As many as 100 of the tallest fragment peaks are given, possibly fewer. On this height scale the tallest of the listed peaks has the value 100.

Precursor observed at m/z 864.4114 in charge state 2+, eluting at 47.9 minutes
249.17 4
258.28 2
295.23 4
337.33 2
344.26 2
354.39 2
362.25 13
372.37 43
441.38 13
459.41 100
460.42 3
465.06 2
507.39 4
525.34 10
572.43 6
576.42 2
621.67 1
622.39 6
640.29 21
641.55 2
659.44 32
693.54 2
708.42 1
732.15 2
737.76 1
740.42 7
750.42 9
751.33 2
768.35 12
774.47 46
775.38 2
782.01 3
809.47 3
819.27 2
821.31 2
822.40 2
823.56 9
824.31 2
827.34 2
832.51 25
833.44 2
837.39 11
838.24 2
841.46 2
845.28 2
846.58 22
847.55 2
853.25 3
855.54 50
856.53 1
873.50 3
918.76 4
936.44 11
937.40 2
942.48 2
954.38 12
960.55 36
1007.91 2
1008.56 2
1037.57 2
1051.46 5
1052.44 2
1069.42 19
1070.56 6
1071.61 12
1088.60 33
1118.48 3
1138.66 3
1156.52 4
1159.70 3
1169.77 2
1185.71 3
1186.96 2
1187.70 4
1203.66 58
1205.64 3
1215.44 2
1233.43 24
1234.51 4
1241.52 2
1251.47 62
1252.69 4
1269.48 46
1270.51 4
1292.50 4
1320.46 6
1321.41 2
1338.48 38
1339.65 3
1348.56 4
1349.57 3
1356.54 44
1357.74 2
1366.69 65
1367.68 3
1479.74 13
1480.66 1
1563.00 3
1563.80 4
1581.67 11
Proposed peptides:
1. M[Oxidation]TLYDQSVDSISPQK (very high, 98%)
Modified residues: oxidation on M1 | Calculated mass: 1726.8084 Da | Error: -0.1 ppm | Matched intensity: 71% | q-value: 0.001 | Order not fixed by the main ion series: M1-T2, P13-Q14
Labelled peaks: 372.37 (y3) | 459.41 (y4) | 572.43 (y5) | 659.44 (y6) | 774.47 (y7) | 873.50 (y8) | 960.55 (y9) | 1088.60 (y10) | 1203.66 (y11) | 1366.69 (y12) | 1479.74 (y13) | 249.17 (b2) | 362.25 (b3) | 525.34 (b4) | 640.29 (b5) | 768.35 (b6) | 954.38 (b8) | 1069.42 (b9) | 1156.52 (b10) | 1269.48 (b11) | 1356.54 (b12) | 1581.67 (b14) | 258.28 (y2-NH3) | 441.38 (y4-H2O) | 942.48 (y9-H2O) | 1071.61 (y10-NH3) | 1185.71 (y11-H2O) | 344.26 (b3-H2O) | 507.39 (b4-H2O) | 622.39 (b5-H2O) | 750.42 (b6-H2O) | 837.39 (b7-H2O) | 936.44 (b8-H2O) | 1051.46 (b9-H2O) | 1138.66 (b10-H2O) | 855.54 (prec-H2O^2) | 460.42 (y4 13C) | 775.38 (y7 13C) | 838.24 (b7-H2O 13C) | 1270.51 (b11 13C) | 1367.68 (y12 13C) | 1480.66 (y13 13C)

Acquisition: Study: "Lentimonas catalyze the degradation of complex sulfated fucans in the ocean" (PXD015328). The sample: organism: Lentimonas sp; material: cells; extract: soluble proteins, in-gel tryptic digest. The proteins were cleaved with trypsin. How were the spectra acquired? On LTQ Orbitrap, using CID. Fragment masses are of low resolution, good to about 0.5 m/z.